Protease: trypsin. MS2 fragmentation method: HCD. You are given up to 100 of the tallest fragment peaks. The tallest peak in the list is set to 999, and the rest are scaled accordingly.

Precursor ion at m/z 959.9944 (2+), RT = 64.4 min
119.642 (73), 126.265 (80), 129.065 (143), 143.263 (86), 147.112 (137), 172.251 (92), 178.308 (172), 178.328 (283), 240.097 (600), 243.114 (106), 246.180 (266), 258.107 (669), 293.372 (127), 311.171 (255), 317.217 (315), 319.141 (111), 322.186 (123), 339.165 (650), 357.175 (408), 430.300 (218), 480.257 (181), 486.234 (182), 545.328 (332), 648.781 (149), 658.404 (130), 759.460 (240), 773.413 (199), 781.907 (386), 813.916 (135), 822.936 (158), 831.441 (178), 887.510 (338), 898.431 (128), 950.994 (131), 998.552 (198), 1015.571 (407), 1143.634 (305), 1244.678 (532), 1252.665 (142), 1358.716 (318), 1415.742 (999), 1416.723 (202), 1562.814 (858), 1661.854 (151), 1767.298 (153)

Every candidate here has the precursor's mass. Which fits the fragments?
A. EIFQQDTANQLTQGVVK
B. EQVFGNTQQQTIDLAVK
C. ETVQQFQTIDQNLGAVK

Result: B, EQVFGNTQQQTIDLAVK. b and y ions matched in the spectrum: 2 for A, 18 for B and 3 for C.

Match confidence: high
Annotated peaks: {"147.112": "y1 +K", "246.180": "y2 +V", "317.217": "y3 +A", "430.300": "y4 +L", "545.328": "y5 +D", "658.404": "y6 +I", "759.460": "y7 +T", "887.510": "y8 +Q", "1015.571": "y9 +Q", "1143.634": "y10 +Q", "1244.678": "y11 +T", "1358.716": "y12 +N", "1415.742": "y13 +G", "1562.814": "y14 +F", "781.907": "y14²⁺", "831.441": "y15²⁺ +V", "258.107": "b2 +EQ", "357.175": "b3 +V", "998.552": "y9-NH3", "822.936": "y15-NH3²⁺", "240.097": "b2-H2O", "339.165": "b3-H2O", "486.234": "b4-H2O", "950.994": "p-H2O²⁺", "319.141": "internal FGN"}